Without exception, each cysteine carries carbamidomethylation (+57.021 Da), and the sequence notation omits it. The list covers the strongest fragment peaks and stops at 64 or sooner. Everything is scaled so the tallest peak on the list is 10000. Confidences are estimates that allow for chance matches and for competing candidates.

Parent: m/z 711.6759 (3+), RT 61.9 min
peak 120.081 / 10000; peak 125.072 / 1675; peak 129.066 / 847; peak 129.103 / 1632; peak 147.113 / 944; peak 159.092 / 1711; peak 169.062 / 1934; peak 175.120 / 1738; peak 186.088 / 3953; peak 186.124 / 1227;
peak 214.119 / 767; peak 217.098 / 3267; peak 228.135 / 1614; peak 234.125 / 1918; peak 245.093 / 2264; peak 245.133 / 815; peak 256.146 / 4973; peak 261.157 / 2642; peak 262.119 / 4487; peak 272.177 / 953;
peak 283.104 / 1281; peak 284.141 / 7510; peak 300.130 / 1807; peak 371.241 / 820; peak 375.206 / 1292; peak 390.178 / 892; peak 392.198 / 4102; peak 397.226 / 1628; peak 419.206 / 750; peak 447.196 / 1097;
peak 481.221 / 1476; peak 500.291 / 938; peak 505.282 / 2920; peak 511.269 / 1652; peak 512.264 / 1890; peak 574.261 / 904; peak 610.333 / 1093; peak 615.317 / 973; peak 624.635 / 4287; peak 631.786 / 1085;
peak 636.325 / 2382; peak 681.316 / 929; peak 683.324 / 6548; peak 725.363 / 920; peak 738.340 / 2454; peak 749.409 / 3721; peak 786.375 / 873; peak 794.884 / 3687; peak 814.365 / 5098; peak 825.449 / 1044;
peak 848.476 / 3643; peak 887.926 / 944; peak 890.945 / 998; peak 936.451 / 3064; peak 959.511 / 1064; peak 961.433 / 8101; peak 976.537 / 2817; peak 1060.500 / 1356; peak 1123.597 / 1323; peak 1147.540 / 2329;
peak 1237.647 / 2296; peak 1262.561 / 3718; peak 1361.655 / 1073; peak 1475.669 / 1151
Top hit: FNPWLNVDSVFMGNHAER (99%)
Modified residues: none
Chemical formula: C96H137N27O27S
Calculated monoisotopic mass: 2131.9898 Da
Intensity explained: 62%
Protein: Protein-glutamine gamma-glutamyltransferase E (TGM3, Q08188)
Protein positions: 135-152
Organism: Homo sapiens
Order taken from the database: F1-N2, G13-N14, H15-E17
Fragment assignments:
peak 120.081 / 10000 [imm(F)]; peak 125.072 / 1675 [n/a]; peak 129.066 / 847 [n/a]; peak 129.103 / 1632 [n/a]; peak 147.113 / 944 [n/a]; peak 159.092 / 1711 [imm(W)]; peak 169.062 / 1934 [n/a]; peak 175.120 / 1738 [y1]; peak 186.088 / 3953 [n/a]; peak 186.124 / 1227 [NV-CO internal];
peak 214.119 / 767 [NV internal]; peak 217.098 / 3267 [n/a]; peak 228.135 / 1614 [LN internal]; peak 234.125 / 1918 [a2]; peak 245.093 / 2264 [b2-NH3]; peak 245.133 / 815 [n/a]; peak 256.146 / 4973 [PW-CO internal]; peak 261.157 / 2642 [n/a]; peak 262.119 / 4487 [b2]; peak 272.177 / 953 [n/a];
peak 283.104 / 1281 [n/a]; peak 284.141 / 7510 [PW internal]; peak 300.130 / 1807 [n/a]; peak 371.241 / 820 [n/a]; peak 375.206 / 1292 [n/a]; peak 390.178 / 892 [n/a]; peak 392.198 / 4102 [n/a]; peak 397.226 / 1628 [PWL internal]; peak 419.206 / 750 [n/a]; peak 447.196 / 1097 [n/a];
peak 481.221 / 1476 [y8++]; peak 500.291 / 938 [n/a]; peak 505.282 / 2920 [n/a]; peak 511.269 / 1652 [NPWL internal]; peak 512.264 / 1890 [y4]; peak 574.261 / 904 [n/a]; peak 610.333 / 1093 [PWLNV internal]; peak 615.317 / 973 [n/a]; peak 624.635 / 4287 [y16+++]; peak 631.786 / 1085 [y11++];
peak 636.325 / 2382 [n/a]; peak 681.316 / 929 [y12++]; peak 683.324 / 6548 [y6]; peak 725.363 / 920 [PWLNVD internal]; peak 738.340 / 2454 [y13++]; peak 749.409 / 3721 [n/a]; peak 786.375 / 873 [y14-NH3++]; peak 794.884 / 3687 [y14++]; peak 814.365 / 5098 [y7]; peak 825.449 / 1044 [n/a];
peak 848.476 / 3643 [n/a]; peak 887.926 / 944 [y15++]; peak 890.945 / 998 [n/a]; peak 936.451 / 3064 [y16++]; peak 959.511 / 1064 [n/a]; peak 961.433 / 8101 [y8]; peak 976.537 / 2817 [n/a]; peak 1060.500 / 1356 [y9]; peak 1123.597 / 1323 [n/a]; peak 1147.540 / 2329 [y10];
peak 1237.647 / 2296 [n/a]; peak 1262.561 / 3718 [y11]; peak 1361.655 / 1073 [n/a]; peak 1475.669 / 1151 [y13]
Probably mixed in: GQNFQVLMIMNK, charge 2, m/z 711.87; its peaks: y1 147.113, b2 186.088, y2 261.157, b3 300.130, y3 392.198, b4 447.196, y4 505.282, y5 636.325, y6 749.409, y7 848.476, y8 976.537, y9 1123.597, y10 1237.647

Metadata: Sample species: Homo sapiens. These are HCD spectra.